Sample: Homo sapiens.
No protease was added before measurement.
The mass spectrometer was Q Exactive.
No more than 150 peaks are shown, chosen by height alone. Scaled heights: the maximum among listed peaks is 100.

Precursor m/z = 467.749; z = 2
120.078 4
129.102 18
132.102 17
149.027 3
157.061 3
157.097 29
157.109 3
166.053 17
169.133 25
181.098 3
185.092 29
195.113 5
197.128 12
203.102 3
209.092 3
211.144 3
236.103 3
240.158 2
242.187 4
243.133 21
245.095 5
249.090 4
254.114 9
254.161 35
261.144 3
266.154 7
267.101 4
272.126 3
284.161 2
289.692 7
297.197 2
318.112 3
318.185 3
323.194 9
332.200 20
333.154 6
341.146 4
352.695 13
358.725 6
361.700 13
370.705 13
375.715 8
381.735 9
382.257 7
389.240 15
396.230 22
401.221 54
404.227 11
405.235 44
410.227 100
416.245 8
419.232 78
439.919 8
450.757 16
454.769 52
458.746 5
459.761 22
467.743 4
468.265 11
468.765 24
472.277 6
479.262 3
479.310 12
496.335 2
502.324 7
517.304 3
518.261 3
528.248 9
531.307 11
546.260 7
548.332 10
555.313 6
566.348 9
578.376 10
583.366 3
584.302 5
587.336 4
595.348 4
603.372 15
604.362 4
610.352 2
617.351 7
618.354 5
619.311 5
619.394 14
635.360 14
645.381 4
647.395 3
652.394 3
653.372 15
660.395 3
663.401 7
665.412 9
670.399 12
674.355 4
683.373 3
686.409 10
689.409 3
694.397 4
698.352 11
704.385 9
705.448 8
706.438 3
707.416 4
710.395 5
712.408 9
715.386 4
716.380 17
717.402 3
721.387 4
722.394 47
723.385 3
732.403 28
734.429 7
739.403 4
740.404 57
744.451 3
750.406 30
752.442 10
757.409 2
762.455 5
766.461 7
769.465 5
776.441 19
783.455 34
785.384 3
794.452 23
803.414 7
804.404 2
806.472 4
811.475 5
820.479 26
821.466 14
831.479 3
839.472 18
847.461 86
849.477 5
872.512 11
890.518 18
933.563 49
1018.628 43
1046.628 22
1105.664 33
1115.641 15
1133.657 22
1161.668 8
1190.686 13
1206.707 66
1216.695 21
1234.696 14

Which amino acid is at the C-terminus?
Leucine or isoleucine (L/I).

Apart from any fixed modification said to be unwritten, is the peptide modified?
Yes. Present: oxidation on M3.

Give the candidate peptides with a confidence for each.
SPM[Oxidation]TLKEL, probability 0.99

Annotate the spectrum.
y1	132.102
a2	157.097
b2	185.092
y2-H2O	243.133
y2	261.144
y3	389.240
precursor-H2O++	458.746
y4	502.324
a5	518.261
b5-H2O	528.248
b5	546.260
y5	603.372
b6-CH4SO	610.352
b6	674.355
y6-CH4SO	686.409
y6-H2O	732.403
b7-CH4SO	739.403
y6	750.406
b7-H2O	785.384
y7	847.461

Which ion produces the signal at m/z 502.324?
The peak at m/z 502.324 is the ion y4, which here means the last 4 residues (LKEL), charge 1+.

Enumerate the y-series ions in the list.
y1, y2, y3, y4, y5, y6 and y7.